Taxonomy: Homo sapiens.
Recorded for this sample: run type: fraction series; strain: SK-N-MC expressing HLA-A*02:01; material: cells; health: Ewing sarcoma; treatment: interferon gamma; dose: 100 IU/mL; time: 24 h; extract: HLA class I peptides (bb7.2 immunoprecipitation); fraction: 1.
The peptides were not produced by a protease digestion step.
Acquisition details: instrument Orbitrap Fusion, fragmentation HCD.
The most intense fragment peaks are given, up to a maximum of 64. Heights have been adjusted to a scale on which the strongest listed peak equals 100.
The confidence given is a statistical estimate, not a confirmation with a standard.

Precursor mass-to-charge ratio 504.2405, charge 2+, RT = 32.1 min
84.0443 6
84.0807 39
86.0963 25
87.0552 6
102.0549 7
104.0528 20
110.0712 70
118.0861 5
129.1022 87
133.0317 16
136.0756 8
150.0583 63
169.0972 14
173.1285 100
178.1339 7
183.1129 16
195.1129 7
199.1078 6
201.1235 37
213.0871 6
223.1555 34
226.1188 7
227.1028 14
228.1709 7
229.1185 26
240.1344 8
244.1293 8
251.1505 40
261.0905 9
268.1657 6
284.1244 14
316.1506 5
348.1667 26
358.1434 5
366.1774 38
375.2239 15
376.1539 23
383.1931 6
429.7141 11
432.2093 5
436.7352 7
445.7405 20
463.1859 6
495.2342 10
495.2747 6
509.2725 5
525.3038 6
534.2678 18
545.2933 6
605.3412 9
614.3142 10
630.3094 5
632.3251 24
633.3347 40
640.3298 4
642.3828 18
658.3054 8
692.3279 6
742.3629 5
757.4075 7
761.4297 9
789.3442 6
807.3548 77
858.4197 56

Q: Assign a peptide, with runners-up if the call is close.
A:
  SLDKTSPEM [99%]

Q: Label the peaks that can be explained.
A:
y1 +M 150.0583
y3 +PE 376.1539
y4 +S 463.1859
y6 +KT 692.3279
y7 +D 807.3548
b2 +SL 201.1235
b3 +D 316.1506
b5 +KT 545.2933
b6 +S 632.3251
b8 +PE 858.4197
b8++ 429.7141
y2-H2O 261.0905
y3-H2O 358.1434
y7-H2O 789.3442
b2-H2O 183.1129
b6-H2O 614.3142
a2 173.1285
precursor-H2O++ 495.2342
int PE-CO 199.1078
int PE 227.1028
int LD 229.1185
int DK 244.1293
int DKTS 432.2093
imm. E-H2O 84.0443
imm. K-NH3 84.0807
imm. L/I 86.0963
imm. E 102.0549
imm. M 104.0528